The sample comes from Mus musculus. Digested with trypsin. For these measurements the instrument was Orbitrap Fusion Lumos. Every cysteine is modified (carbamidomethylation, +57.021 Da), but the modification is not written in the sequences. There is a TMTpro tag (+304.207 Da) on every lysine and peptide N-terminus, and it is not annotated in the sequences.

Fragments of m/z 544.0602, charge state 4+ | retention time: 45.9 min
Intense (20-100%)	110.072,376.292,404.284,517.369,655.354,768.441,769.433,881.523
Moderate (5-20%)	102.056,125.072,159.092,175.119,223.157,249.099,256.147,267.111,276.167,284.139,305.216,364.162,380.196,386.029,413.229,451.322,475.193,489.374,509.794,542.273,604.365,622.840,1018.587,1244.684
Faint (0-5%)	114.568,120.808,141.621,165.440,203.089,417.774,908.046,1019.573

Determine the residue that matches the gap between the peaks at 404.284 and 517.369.
The interval measures 113.085 and matches leucine or isoleucine (L/I), residue mass 113.084.

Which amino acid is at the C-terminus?
It is arginine (R).

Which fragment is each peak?
175.119 [y1 +R], 276.167 [y2 +T], 413.229 [y3 +H], 542.273 [y4 +E], 655.354 [y5 +L], 768.441 [y6 +L], 881.523 [y7 +L], 1018.587 [y8 +H], 509.794 [y8++], 1244.684 [y10 +PE], 622.840 [y10++], 404.284 [b1 +V], 517.369 [b2 +L], 376.292 [a1], 489.374 [a2], 249.099 [EH-H2O internal], 256.147 [PW-CO internal], 267.111 [EH internal], 284.139 [PW internal], 364.162 [PEH internal], 380.196 [EHL internal], 102.056 [imm(E)], 110.072 [imm(H)], 159.092 [imm(W)], 305.216 [tag ion]

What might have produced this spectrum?
VLPWEPEHLLLEHTR
Probability correct: 0.99

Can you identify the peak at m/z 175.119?
The ion y1 accounts for m/z 175.119: the last residue (R), charge 1+.

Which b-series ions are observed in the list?
b1 and b2.

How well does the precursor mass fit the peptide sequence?
The calculated m/z equals 544.0577; accordingly, the error equals +4.6 ppm.

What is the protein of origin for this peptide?
Mitoguardin 1 (Miga1, Q4QQM5), residues 72 to 86.